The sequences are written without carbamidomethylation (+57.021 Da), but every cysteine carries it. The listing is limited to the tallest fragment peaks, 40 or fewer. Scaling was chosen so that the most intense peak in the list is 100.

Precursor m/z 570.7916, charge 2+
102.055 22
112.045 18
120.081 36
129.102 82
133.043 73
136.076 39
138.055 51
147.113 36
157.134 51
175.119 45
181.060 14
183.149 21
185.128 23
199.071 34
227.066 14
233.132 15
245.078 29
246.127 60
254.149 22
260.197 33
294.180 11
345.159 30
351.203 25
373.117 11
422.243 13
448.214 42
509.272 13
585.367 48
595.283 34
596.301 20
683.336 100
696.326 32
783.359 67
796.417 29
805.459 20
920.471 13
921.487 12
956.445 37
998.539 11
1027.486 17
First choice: IACLSSSAGFK - near certain, 99%
Formula: C49H81N13O16S | Cleavages seen: 10 of 10 | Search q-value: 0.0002 | Protein match: CpXC domain-containing protein (TPE_1205, S5ZU52) | Order not shown by the fragments: none
Annotation:
  120.081 imm(F)
  129.102 y1-18
  133.043 imm(C(cam))
  147.113 y1
  157.134 a2
  185.128 b2
  294.180 y2
  345.159 b3
  351.203 y3
  422.243 y4
  509.272 y5
  596.301 y6
  683.336 y7
  796.417 y8
  956.445 y9
  1027.486 y10
Likely also present: EDLSTFGSER (2+, m/z 570.76): y1 175.119, b2 245.078, y4 448.214, y5 595.283, y6 696.326, y7 783.359

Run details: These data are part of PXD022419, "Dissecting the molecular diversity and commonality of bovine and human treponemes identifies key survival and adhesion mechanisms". Sample details: organism: Treponema pedis; material: cell pellet. Digestion enzyme: trypsin. MS used: Q Exactive.